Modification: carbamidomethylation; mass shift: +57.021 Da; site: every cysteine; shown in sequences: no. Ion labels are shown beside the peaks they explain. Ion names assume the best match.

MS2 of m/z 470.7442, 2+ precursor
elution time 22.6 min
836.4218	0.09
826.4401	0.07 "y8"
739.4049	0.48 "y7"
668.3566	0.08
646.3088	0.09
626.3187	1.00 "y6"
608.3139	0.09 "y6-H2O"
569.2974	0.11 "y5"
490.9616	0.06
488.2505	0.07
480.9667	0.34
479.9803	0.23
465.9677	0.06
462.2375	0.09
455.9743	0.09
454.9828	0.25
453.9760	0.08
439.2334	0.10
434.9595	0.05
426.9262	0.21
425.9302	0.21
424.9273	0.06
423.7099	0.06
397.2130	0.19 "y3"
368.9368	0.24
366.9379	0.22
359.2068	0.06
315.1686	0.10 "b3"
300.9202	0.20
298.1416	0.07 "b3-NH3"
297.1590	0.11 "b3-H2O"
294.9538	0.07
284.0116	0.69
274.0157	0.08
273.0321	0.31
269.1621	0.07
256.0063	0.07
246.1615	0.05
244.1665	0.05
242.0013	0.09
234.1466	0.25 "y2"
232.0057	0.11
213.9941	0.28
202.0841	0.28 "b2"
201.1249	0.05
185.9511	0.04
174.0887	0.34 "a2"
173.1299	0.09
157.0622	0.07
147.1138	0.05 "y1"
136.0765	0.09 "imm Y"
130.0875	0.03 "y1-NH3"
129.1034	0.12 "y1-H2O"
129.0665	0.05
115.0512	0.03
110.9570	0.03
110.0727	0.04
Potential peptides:
- NSLGTAYSK, 0.99
Chemical formula: C40H65N11O15
Backbone bonds with an ion: 7 of 8

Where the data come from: The sample was obtained from Homo sapiens. The sample was digested using trypsin. Fragmented by HCD.